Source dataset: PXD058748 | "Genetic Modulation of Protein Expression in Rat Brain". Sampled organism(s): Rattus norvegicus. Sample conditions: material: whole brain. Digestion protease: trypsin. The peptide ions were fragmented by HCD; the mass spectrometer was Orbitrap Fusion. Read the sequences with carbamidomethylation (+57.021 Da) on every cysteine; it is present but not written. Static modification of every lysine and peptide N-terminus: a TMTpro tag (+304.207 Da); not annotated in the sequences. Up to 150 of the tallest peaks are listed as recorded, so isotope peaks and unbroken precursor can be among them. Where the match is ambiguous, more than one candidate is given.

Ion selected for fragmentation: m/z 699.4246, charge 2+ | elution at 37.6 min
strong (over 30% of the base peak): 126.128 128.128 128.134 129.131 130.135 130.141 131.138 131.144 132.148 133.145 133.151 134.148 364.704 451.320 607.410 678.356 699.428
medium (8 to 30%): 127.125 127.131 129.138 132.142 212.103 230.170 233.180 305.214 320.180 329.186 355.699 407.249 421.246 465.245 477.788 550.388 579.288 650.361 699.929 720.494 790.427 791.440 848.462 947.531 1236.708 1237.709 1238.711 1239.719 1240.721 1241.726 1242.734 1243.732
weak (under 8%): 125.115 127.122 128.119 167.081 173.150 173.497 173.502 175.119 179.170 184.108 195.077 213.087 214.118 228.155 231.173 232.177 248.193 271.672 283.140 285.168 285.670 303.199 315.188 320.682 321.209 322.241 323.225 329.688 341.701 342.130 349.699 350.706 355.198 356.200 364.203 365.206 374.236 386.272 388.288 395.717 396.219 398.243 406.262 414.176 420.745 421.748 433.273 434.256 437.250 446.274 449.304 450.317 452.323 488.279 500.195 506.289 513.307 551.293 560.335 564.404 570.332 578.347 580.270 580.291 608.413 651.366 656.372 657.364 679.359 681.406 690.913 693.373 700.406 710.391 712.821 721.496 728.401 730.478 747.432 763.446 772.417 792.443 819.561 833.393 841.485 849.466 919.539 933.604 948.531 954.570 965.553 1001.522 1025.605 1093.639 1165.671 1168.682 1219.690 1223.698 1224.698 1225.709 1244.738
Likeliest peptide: CNVIGVK
Estimated confidence: 0.99
Modified residues: only the fixed ones | Calculated monoisotopic mass: 1396.8358 Da | Intensity explained: 72% | Protein: Mitochondrial Rho GTPase (Rhot1, A1L1L6) | Order not shown by the fragments: none
Peak identities: 134.148 is tag reporter, 133.145 is tag reporter, 126.128 is tag reporter, 130.135 is tag reporter, 133.151 is tag reporter, 128.128 is tag reporter, 131.138 is tag reporter, 130.141 is tag reporter, 132.148 is tag reporter, 699.428 is precursor(2+), 129.131 is tag reporter, 131.144 is tag reporter, 607.410 is y3, 451.320 is y1, 678.356 is b3, 128.134 is tag reporter, 699.929 is precursor(2+) isotope, 791.440 is b4, 579.288 is b2, 127.131 is tag reporter, 129.138 is tag reporter, 650.361 is a3, 127.125 is tag reporter, 132.142 is tag reporter, 720.494 is y4, 848.462 is b5, 305.214 is cleaved tag, 465.245 is b1, 947.531 is b6, 550.388 is y2, 792.443 is b4 isotope, 679.359 is b3 isotope, 551.293 is a2, 452.323 is y1 isotope, 437.250 is a1, 608.413 is y3 isotope, 763.446 is a4, 933.604 is y6, 721.496 is y4 isotope, 127.122 is tag reporter, 819.561 is y5, 849.466 is b5 isotope, 919.539 is a6, 690.913 is precursor-NH3(2+), 651.366 is a3 isotope, 948.531 is b6 isotope, 580.291 is b2 isotope